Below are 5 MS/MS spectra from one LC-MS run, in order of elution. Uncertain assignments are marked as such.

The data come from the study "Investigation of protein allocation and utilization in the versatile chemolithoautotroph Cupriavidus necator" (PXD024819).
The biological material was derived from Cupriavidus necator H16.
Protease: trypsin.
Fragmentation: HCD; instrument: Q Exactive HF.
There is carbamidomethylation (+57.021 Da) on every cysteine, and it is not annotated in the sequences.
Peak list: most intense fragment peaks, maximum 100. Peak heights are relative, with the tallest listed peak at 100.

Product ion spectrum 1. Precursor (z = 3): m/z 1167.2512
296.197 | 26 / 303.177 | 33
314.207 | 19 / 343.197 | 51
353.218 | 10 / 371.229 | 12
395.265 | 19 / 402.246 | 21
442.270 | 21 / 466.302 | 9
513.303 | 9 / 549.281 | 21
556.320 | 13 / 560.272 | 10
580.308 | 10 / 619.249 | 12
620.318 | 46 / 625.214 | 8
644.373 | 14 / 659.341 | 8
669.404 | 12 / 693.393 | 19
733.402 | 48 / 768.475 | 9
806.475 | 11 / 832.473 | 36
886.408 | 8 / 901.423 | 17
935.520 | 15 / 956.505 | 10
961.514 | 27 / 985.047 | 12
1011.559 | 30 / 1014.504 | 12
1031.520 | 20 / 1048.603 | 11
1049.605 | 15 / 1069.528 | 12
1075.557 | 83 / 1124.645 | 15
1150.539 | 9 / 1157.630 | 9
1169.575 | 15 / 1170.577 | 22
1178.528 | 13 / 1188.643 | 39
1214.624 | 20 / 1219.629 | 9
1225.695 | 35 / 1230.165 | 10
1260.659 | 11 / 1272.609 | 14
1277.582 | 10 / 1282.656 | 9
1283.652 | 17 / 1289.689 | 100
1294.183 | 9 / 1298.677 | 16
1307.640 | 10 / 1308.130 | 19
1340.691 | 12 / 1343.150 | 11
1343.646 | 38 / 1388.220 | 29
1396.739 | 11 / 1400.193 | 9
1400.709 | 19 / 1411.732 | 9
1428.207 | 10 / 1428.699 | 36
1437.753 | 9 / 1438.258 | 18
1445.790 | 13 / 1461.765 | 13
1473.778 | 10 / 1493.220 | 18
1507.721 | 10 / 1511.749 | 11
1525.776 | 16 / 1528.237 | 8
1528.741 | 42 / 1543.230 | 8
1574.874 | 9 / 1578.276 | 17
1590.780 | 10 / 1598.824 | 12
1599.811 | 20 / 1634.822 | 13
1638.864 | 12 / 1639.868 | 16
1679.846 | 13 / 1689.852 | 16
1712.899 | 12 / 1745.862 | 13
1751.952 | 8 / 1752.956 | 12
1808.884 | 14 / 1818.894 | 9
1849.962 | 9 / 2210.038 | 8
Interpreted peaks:
| m/z | ion |
|---|---|
| 644.373 | y6 |
| 1069.528 | y9 +YFN[Deamidated] |
| 1170.577 | y10 +T |
| 1283.652 | y11 +I |
| 1340.691 | y12 +G |
| 1411.732 | y13 +A |
| 1599.811 | y15 +ST |
| 1712.899 | y16 +I |
| 1849.962 | y17 +H |
| 1272.609 | y23^2 |
| 1308.130 | y24^2 +A |
| 1343.646 | y25^2 +A |
| 1400.193 | y26^2 +I |
| 1428.699 | y27^2 +G |
| 1493.220 | y28^2 +E |
| 1578.276 | y30^2 +VA |
| 1634.822 | y31^2 +L |
| 343.197 | b3 +TQL |
| 442.270 | b4 +V |
| 513.303 | b5 +A |
| 1528.741 | b29^2 |
| 1689.852 | y32-H2O^2 |
ID: TQLVAEGIAAMQCGAFHISTAGITYFN[Deamidated]TTPIGR isolated at M+2
Reliability: 55%
Other contenders: something else - 45%
Observed mass: 3498.732 Da (M+2 peak)

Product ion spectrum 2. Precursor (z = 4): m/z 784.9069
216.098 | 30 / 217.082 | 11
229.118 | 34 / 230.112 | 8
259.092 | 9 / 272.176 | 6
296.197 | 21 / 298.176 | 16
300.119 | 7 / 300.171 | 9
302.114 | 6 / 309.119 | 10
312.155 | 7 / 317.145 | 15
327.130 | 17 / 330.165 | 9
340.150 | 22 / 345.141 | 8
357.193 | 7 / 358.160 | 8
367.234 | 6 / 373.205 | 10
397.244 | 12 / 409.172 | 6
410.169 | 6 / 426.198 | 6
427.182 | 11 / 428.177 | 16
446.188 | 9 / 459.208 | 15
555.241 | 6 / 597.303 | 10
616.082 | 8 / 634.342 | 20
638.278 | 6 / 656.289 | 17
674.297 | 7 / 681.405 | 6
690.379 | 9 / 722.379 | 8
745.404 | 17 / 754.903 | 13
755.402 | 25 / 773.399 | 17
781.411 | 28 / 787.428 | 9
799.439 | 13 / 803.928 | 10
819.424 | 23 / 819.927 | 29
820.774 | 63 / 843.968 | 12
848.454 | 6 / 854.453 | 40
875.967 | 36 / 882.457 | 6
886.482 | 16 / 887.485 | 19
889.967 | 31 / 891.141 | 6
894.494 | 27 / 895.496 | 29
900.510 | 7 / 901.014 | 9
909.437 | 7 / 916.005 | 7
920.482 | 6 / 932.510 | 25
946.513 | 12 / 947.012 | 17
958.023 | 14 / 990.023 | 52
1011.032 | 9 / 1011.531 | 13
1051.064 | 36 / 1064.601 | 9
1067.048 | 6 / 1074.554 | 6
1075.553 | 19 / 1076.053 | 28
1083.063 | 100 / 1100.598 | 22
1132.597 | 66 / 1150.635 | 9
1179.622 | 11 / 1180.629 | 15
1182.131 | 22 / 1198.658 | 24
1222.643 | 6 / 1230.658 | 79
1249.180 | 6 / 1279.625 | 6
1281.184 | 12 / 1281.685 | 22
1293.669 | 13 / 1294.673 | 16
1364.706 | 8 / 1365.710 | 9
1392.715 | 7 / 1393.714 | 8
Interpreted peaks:
| m/z | ion |
|---|---|
| 745.404 | y6 |
| 373.205 | y6^2 |
| 882.457 | y7 +H |
| 690.379 | y11^2 |
| 754.903 | y12^2 +E |
| 819.424 | y13^2 +E |
| 875.967 | y14^2 +L |
| 932.510 | y15^2 +I |
| 990.023 | y16^2 +D |
| 1083.063 | y17^2 +W |
| 722.379 | y17^3 |
| 1132.597 | y18^2 +V |
| 755.402 | y18^3 |
| 1182.131 | y19^2 +V |
| 1230.658 | y20^2 +P |
| 820.774 | y20^3 |
| 1281.184 | y21^2 +T |
| 854.453 | y21^3 |
| 229.118 | b2 +EV |
| 358.160 | b3 +E |
| 674.297 | b6 +SQT |
| 681.405 | y6-CH4SO |
| 787.428 | y13-CH4SO^2 |
| 843.968 | y14-CH4SO^2 |
| 900.510 | y15-CH4SO^2 |
| 958.023 | y16-CH4SO^2 |
| 1051.064 | y17-CH4SO^2 |
| 1074.554 | y17-NH3^2 |
| 1100.598 | y18-CH4SO^2 |
| 1198.658 | y20-CH4SO^2 |
| 1249.180 | y21-CH4SO^2 |
| 340.150 | b3-H2O |
| 427.182 | b4-H2O |
| 555.241 | b5-H2O |
| 656.289 | b6-H2O |
| 330.165 | a3 |
| 216.098 | int SQ |
| 217.082 | int ES |
| 230.112 | int QT |
| 259.092 | int EE |
| 296.197 | int PVV |
| 298.176 | int TPV |
| 302.114 | int WD |
| 317.145 | int SQT |
| 327.130 | int ESQ-H2O |
| 345.141 | int ESQ |
| 397.244 | int TPVV |
| 446.188 | int ESQT |
| 597.303 | int PVVWD |
| 819.927 | y13^2+i |
| 901.014 | y15-CH4SO^2+i |
| 1281.685 | y21^2+i |
ID: EVESQTPVVWDILEEVIREHPVM[Oxidation]LNR isolated at M+3
Reliability: 99%
Theoretical neutral mass: 3132.5914 Da
From protein: DNA-directed RNA polymerase subunit beta' (rpoC, Q0K607)
Observed mass: 3135.598 Da (M+3 peak)
Residues the ladder does not order: E1-V2, S4-Q5, V16-E19, P21-R26

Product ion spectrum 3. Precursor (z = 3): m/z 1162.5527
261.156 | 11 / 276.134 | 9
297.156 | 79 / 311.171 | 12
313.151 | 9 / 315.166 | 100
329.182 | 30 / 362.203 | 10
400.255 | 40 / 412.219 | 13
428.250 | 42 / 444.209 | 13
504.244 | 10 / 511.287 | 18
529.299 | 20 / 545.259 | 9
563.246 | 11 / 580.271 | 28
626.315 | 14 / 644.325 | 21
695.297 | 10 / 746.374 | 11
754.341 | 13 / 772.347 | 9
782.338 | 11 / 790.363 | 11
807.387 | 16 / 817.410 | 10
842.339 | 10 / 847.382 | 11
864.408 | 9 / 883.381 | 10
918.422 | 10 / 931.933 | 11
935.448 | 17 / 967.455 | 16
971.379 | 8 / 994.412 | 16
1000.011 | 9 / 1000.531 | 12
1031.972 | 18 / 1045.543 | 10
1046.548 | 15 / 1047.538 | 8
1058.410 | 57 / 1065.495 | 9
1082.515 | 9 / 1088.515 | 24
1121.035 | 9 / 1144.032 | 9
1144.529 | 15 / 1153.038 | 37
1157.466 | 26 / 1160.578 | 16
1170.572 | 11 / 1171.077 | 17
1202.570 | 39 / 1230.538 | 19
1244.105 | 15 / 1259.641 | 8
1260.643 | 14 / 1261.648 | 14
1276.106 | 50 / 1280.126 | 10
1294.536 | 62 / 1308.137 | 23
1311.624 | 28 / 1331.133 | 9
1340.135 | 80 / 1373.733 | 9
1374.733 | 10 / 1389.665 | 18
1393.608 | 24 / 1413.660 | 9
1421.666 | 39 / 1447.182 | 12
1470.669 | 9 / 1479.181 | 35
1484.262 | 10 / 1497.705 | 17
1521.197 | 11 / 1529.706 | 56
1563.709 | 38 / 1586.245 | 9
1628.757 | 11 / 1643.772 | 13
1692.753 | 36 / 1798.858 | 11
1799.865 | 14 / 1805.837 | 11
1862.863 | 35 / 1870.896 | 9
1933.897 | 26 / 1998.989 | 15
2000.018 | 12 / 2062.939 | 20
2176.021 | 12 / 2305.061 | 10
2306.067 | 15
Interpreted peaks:
| m/z | ion |
|---|---|
| 261.156 | y2 +NK |
| 362.203 | y3 +T |
| 580.271 | y4 +W[Dioxidation] |
| 695.297 | y5 +D |
| 842.339 | y6 +M[Oxidation] |
| 971.379 | y7 +E |
| 1058.410 | y8 +S |
| 1294.536 | y10 +HV |
| 1393.608 | y11 +V |
| 1563.709 | y13 +GL |
| 1692.753 | y14 +E |
| 1805.837 | y15 +I |
| 1862.863 | y16 +G |
| 931.933 | y16^2 |
| 1933.897 | y17 +A |
| 967.455 | y17^2 |
| 2062.939 | y18 +E |
| 1031.972 | y18^2 |
| 2176.021 | y19 +I |
| 1088.515 | y19^2 |
| 2305.061 | y20 +E |
| 1153.038 | y20^2 |
| 1202.570 | y21^2 +V |
| 1276.106 | y22^2 +F |
| 1311.624 | y23^2 +A |
| 1340.135 | y24^2 +G |
| 1421.666 | y25^2 +Y |
| 1479.181 | y26^2 +D |
| 1529.706 | y27^2 +T |
| 1586.245 | y28^2 +L |
| 315.166 | b3 +VTN |
| 428.250 | b4 +L |
| 529.299 | b5 +T |
| 644.325 | b6 +D |
| 807.387 | b7 +Y |
| 864.408 | b8 +G |
| 935.448 | b9 +A |
| 1082.515 | b10 +F |
| 563.246 | y4-NH3 |
| 994.412 | y8-CH4SO |
| 1230.538 | y10-CH4SO |
| 1628.757 | y14-CH4SO |
| 1798.858 | y16-CH4SO |
| 1121.035 | y20-CH4SO^2 |
| 1144.032 | y20-H2O^2 |
| 1144.529 | y20-NH3^2 |
| 1170.572 | y21-CH4SO^2 |
| 1244.105 | y22-CH4SO^2 |
| 1308.137 | y24-CH4SO^2 |
| 1331.133 | y24-H2O^2 |
| 1389.665 | y25-CH4SO^2 |
| 1447.182 | y26-CH4SO^2 |
| 1470.669 | y26-NH3^2 |
| 1497.705 | y27-CH4SO^2 |
| 1521.197 | y27-NH3^2 |
| 297.156 | b3-H2O |
| 511.287 | b5-H2O |
| 626.315 | b6-H2O |
| 790.363 | b7-NH3 |
| 847.382 | b8-NH3 |
| 918.422 | b9-NH3 |
| 1065.495 | b10-NH3 |
| 400.255 | a4 |
| 276.134 | int GAF |
| 311.171 | int TNL-H2O |
| 329.182 | int TNL |
| 444.209 | int NLTD |
| 1171.077 | y21-CH4SO^2+i |
| 1799.865 | y16-CH4SO+i |
| 2306.067 | y20+i |
ID: VTNLTDYGAFVEIEAGIEGLVHVSEM[Oxidation]DW[Dioxidation]TNK
Reliability: 90%
Theoretical neutral mass: 3484.6344 Da
From protein: 30S ribosomal protein S1 (rpsA, Q0KDH6)
Observed mass: 3484.636 Da
Residues the ladder does not order: V1-N3, G19-L20, H22-V23, N30-K31

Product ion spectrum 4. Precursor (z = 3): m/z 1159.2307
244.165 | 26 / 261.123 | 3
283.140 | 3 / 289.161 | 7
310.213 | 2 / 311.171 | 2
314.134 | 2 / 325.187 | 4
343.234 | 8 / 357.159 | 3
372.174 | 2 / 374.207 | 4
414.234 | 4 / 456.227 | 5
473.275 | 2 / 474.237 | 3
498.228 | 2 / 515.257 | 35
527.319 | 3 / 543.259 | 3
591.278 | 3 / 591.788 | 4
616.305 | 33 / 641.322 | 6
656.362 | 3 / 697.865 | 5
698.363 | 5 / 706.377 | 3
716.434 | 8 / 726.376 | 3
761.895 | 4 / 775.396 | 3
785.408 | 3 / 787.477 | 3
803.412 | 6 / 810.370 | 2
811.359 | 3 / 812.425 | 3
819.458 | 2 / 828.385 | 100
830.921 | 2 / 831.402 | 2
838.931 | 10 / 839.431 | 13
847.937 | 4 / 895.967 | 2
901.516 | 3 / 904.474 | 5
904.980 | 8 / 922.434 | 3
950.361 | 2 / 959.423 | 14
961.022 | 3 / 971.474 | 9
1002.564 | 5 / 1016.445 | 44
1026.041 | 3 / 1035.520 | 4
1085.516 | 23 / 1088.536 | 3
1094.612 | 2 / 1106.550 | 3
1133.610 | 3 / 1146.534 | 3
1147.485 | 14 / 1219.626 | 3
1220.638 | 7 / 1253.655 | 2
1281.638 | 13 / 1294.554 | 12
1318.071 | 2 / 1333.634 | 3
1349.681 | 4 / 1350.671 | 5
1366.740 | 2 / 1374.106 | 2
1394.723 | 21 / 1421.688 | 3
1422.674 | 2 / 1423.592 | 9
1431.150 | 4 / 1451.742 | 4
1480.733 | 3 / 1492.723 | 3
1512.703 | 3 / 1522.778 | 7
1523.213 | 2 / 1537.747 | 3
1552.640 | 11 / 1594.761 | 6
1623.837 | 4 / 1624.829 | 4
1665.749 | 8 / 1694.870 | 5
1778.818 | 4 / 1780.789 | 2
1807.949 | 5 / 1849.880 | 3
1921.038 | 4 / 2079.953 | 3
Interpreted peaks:
| m/z | ion |
|---|---|
| 289.161 | y2 +NR |
| 515.257 | y4 +PE |
| 616.305 | y5 +T |
| 828.385 | y7 +PD |
| 959.423 | y8 +M |
| 1016.445 | y9 +G |
| 1147.485 | y10 +M |
| 1294.554 | y11 +F |
| 1423.592 | y12 +E |
| 1552.640 | y13 +E |
| 1778.818 | y15 +LL |
| 971.474 | b8 |
| 1085.516 | b9 +N |
| 543.259 | b9^2 |
| 591.788 | b10^2 +P |
| 1281.638 | b11 +V |
| 641.322 | b11^2 |
| 1394.723 | b12 +I |
| 697.865 | b12^2 |
| 1451.742 | b13 +G |
| 726.376 | b13^2 |
| 1522.778 | b14 +A |
| 761.895 | b14^2 |
| 1623.837 | b15 +T |
| 812.425 | b15^2 |
| 1694.870 | b16 +A |
| 847.937 | b16^2 |
| 1807.949 | b17 +L |
| 904.474 | b17^2 |
| 1921.038 | b18 +L |
| 961.022 | b18^2 |
| 498.228 | y4-NH3 |
| 810.370 | y7-H2O |
| 811.359 | y7-NH3 |
| 803.412 | b15-H2O^2 |
| 838.931 | b16-H2O^2 |
| 839.431 | b16-NH3^2 |
| 895.967 | b17-NH3^2 |
| 310.213 | int PVI |
| 311.171 | int VNP |
| 314.134 | int PDT |
| 372.174 | int LEE |
| 698.363 | b12^2+i |
| 904.980 | b17^2+i |
| 1624.829 | b15+i |
ID: DNIRVNCVNPVIGATALLEEFMGMPDTPENR isolated at M+3
Reliability: 99%
Theoretical neutral mass: 3471.6585 Da
From protein: SDR family oxidoreductase (H16_A0743, Q0KDN0)
Observed mass: 3474.670 Da (M+3 peak)
Residues the ladder does not order: D1-V8, P25-D26, P28-E29, N30-R31

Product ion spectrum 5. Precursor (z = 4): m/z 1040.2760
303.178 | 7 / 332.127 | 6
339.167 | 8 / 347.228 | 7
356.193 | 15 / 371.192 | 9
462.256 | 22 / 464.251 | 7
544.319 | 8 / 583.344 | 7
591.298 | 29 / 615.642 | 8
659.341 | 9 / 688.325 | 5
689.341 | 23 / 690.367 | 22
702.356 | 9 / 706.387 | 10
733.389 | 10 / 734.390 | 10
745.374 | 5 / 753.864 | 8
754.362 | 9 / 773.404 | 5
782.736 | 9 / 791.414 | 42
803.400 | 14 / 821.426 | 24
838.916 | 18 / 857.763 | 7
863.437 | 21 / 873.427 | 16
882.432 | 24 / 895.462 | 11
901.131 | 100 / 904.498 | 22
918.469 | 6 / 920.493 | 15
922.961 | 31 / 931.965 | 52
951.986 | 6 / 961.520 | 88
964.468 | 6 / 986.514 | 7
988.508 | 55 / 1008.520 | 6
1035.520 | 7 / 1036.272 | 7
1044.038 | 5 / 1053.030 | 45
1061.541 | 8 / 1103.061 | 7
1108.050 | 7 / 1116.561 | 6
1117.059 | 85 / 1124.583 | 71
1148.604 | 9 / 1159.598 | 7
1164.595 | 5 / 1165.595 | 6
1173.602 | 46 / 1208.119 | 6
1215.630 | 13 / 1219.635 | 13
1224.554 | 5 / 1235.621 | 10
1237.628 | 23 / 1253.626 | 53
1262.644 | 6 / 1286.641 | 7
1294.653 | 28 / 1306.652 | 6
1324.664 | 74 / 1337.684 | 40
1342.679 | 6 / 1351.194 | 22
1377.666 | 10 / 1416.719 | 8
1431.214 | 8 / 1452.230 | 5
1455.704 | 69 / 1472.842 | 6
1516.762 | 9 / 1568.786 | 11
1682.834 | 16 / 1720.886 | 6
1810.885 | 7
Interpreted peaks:
| m/z | ion |
|---|---|
| 347.228 | y3 +VTK |
| 462.256 | y4 +D |
| 591.298 | y5 +E |
| 690.367 | y6 +V |
| 791.414 | y7 +T |
| 904.498 | y8 +L |
| 961.520 | y9 +G |
| 1124.583 | y10 +Y |
| 1253.626 | y11 +E |
| 1324.664 | y12 +A |
| 1455.704 | y13 +M |
| 1568.786 | y14 +L |
| 1682.834 | y15 +N |
| 1810.885 | y16 +Q |
| 706.387 | b7 |
| 964.468 | b9 +EE |
| 1035.520 | b10 +A |
| 1262.644 | b12 +RA |
| 1377.666 | b13 +N[Deamidated] |
| 689.341 | b13^2 |
| 753.864 | b14^2 +E |
| 803.400 | b15^2 +V |
| 838.916 | b16^2 +A |
| 882.432 | b17^2 +S |
| 931.965 | b18^2 +V |
| 988.508 | b19^2 +I |
| 659.341 | b19^3 |
| 1053.030 | b20^2 +E |
| 702.356 | b20^3 |
| 1117.059 | b21^2 +Q |
| 1173.602 | b22^2 +I |
| 782.736 | b22^3 |
| 1237.628 | b23^2 +Q |
| 1294.653 | b24^2 +N |
| 863.437 | b24^3 |
| 1351.194 | b25^2 +L |
| 901.131 | b25^3 |
| 1416.719 | b26^2 +M |
| 1452.230 | b27^2 +A |
| 1516.762 | b28^2 +E |
| 773.404 | y7-H2O |
| 1235.621 | y11-H2O |
| 1306.652 | y12-H2O |
| 873.427 | b17-H2O^2 |
| 922.961 | b18-H2O^2 |
| 1108.050 | b21-H2O^2 |
| 1164.595 | b22-H2O^2 |
| 1342.679 | b25-NH3^2 |
| 332.127 | int MAE |
| 356.193 | int IQN |
| 371.192 | int IEQ |
| 754.362 | b14^2+i |
ID: AALEAHLEEARAN[Deamidated]EVASVIEQIQNLMAEYGLTVEDVTK isolated at M+2
Reliability: 90%
Theoretical neutral mass: 4155.0682 Da
From protein: H-NS histone family protein (PHG180, Q7WXF4)
Observed mass: 4157.075 Da (M+2 peak)
Residues the ladder does not order: A1-L7, R11-A12, V36-K38